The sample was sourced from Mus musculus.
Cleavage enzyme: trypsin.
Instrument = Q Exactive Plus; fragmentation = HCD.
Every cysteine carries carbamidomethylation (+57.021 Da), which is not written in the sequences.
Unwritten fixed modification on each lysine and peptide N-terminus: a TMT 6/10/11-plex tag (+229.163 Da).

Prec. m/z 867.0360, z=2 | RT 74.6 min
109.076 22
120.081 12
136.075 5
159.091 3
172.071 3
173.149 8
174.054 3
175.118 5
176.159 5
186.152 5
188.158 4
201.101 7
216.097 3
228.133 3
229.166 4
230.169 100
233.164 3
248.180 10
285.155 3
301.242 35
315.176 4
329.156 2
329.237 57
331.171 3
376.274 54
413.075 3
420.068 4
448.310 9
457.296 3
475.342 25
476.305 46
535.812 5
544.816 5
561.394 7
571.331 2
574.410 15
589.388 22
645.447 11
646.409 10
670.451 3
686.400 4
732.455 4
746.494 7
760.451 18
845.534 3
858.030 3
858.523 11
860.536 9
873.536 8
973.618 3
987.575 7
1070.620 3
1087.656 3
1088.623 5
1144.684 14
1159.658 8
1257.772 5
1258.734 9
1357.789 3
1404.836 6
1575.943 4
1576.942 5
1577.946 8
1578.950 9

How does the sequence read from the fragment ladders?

Converting the precursor at m/z 867.0360 (2+) to neutral mass gives 1732.057 Da.

From a start of water plus a proton (19.018), the y ions read from the C-terminal end:
y1 376.274: +357.256 = K(+229.16)
y2 475.342: +99.068 = V
y3 574.410: +99.068 = V
y4 645.447: +71.037 = A
y5 746.494: +101.047 = T
y6 860.536: +114.042 = N
y7 973.618: +113.082 = L/I
y8 1087.656: +114.038 = N
y9 1144.684: +57.028 = G
y10 1257.772: +113.088 = L/I
y11 1404.836: +147.064 = F
Spacing between the final y ion and MH+: 328.23 = V with the terminal +229.16

b series, N-terminal end first, starting from the mass of a proton (1.007):
b1 329.237: +328.230 = V with the terminal +229.16
b2 476.305: +147.068 = F
b3 589.388: +113.083 = L/I
b4 646.409: +57.021 = G
b5 760.451: +114.042 = N
b6 873.536: +113.085 = L/I
b7 987.575: +114.039 = N
b8 1088.623: +101.048 = T
b9 1159.658: +71.035 = A
b10 1258.734: +99.076 = V
b11 1357.789: +99.055 = V
Final b -> MH+ less water: 357.27 = K(+229.16)

It matches VFIGNLNTAVVK, which is 1732.065 Da by calculation. Note that the steps do not separate L from I.

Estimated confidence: secure
Fragment matches:
whole tag 230.17
b(1) 329.24
y(1) 376.27
b(2) 476.31
a(1) 301.24
y(2) 475.34
b(3) 589.39
b(5) 760.45
y(3) 574.41
y(9) 1144.68
immonium F 120.08
parent-NH3(2+) 858.52
y(4) 645.45
b(4) 646.41
y(6) 860.54
a(2) 448.31
b(10) 1258.73
b(9) 1159.66
b(6) 873.54
a(3) 561.39
y(5) 746.49
b(7) 987.58
y(11) 1404.84
b(8) 1088.62
y(10) 1257.77
a(5) 732.46
y(7) 973.62
y(8) 1087.66
b(11) 1357.79
parent-H2O(2+) 858.03
internal NL 228.13
internal IGN 285.16
internal GN 172.07
b(8)-H2O 1070.62
internal NT 216.10